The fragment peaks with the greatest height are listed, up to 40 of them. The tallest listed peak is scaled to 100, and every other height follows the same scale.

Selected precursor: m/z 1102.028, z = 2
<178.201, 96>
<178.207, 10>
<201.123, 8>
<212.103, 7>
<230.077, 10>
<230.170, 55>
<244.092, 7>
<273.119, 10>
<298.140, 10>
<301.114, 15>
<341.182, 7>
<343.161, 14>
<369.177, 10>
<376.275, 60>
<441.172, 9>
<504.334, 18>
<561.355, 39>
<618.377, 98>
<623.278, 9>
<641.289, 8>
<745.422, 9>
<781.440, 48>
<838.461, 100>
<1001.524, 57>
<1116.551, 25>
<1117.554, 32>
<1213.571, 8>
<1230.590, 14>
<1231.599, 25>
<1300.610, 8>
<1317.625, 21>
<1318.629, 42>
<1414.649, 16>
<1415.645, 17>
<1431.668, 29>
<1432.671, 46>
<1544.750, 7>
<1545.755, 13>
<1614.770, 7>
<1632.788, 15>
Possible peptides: {"IGGDAGTSLNSNDYGYGGQK(+229.16)": "almost certain"}
Modified residues: a TMT 6/10/11-plex tag on K20 | Calculated monoisotopic mass: 2202.0392 Da | Matched intensity: 75% | Bonds covered: 13 of 19 | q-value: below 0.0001 | Organism: Mus musculus | Residues whose order the peaks leave open: I1-D4, A5-S8
Fragment matches:
<178.201, 96> (?)
<178.207, 10> (?)
<201.123, 8> (int(SL))
<212.103, 7> (?)
<230.077, 10> (int(ND))
<230.170, 55> (cleaved tag)
<244.092, 7> (int(GDA))
<273.119, 10> (?)
<298.140, 10> (?)
<301.114, 15> (int(GGDA))
<341.182, 7> (?)
<343.161, 14> (b4+)
<369.177, 10> (?)
<376.275, 60> (y1+)
<441.172, 9> (?)
<504.334, 18> (y2+)
<561.355, 39> (y3+)
<618.377, 98> (y4+)
<623.278, 9> (?)
<641.289, 8> (b8-H2O+)
<745.422, 9> (?)
<781.440, 48> (y5+)
<838.461, 100> (y6+)
<1001.524, 57> (y7+)
<1116.551, 25> (y8+)
<1117.554, 32> (y8+ isotope)
<1213.571, 8> (y9-NH3+)
<1230.590, 14> (y9+)
<1231.599, 25> (?)
<1300.610, 8> (y10-NH3+)
<1317.625, 21> (y10+)
<1318.629, 42> (?)
<1414.649, 16> (y11-NH3+)
<1415.645, 17> (y11-NH3+ isotope)
<1431.668, 29> (y11+)
<1432.671, 46> (y11+ isotope)
<1544.750, 7> (y12+)
<1545.755, 13> (y12+ isotope)
<1614.770, 7> (y13-NH3+)
<1632.788, 15> (?)

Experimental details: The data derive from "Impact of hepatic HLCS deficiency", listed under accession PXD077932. The sample was sourced from Mus musculus. Experimental condition: run type: fraction series; material: liver; genotype: Hlcs floxed; time: 24 h fasted; tmt mix: eGFP-injected control and iCre-injected Hlcs liver knockout; fraction: 23. The sample was digested using trypsin. Acquired on Orbitrap Fusion Lumos with HCD.